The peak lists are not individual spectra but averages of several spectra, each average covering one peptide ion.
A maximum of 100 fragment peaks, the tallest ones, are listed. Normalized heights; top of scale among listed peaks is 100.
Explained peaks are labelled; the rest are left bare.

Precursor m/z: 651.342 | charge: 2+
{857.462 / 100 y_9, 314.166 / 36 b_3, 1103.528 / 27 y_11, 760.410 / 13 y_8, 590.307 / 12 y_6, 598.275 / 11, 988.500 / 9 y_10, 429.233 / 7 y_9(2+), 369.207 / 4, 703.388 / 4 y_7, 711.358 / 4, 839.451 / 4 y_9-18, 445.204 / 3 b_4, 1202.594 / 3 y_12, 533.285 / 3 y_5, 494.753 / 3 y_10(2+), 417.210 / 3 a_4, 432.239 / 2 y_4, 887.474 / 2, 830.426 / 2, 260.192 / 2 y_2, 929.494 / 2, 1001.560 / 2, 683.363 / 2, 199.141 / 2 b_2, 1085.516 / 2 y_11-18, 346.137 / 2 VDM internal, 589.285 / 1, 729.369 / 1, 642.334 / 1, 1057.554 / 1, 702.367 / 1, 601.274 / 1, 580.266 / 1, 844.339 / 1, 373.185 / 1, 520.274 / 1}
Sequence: VVDMPGLGTGDIK
How sure: 99%
Chemical formula: C56H96N14O19S | Calculated mass: 1300.6697 Da | Bond coverage: 10 of 12 | Source protein: 17.5 kDa class II heat shock protein (P24631) | Protein positions: 67-79 | Organism: Zea mays | Stretches of unproven order: G10-D11, I12-K13

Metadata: Taxon: Zea mays. Fragmentation was done with CID.